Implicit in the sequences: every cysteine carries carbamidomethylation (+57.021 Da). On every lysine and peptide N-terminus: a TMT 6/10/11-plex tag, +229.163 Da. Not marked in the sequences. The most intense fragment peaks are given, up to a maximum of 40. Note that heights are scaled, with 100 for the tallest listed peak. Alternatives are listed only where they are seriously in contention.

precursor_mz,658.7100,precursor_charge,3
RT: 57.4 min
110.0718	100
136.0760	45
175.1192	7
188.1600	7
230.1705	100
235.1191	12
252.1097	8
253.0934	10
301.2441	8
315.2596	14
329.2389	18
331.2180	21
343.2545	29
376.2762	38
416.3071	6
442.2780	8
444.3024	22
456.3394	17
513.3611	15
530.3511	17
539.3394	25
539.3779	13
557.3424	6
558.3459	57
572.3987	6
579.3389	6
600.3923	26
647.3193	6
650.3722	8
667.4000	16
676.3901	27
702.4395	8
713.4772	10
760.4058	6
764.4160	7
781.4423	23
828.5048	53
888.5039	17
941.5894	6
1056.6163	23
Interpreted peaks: 376.2762: y1; 539.3394: y2; 667.4000: y3; 781.4423: y4; 343.2545: b1; 456.3394: b2; 513.3611: b3; 600.3923: b4; 713.4772: b5; 828.5048: b6; 941.5894: b7; 1056.6163: b8; 650.3722: y3-NH3; 764.4160: y4-NH3; 315.2596: a1; 572.3987: a4; 252.1097: int HN; 253.0934: int DH; 110.0718: imm. H; 136.0760: imm. Y; 230.1705: whole tag
Putative peptide: LLGSLDIDHNQYK
How sure: very high
Other candidates: none
Molecular formula: C83[13C]8H146N20[15N]2O26 | Monoisotopic mass: 1973.0988 Da | Precursor error: +4.8 ppm | Observed mass: 1973.108 Da

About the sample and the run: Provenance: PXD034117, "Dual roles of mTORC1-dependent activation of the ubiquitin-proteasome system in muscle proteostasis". This one is from Mus musculus. The sample: material: skeletal muscle. Digest: trypsin. Data were collected on Q Exactive HF.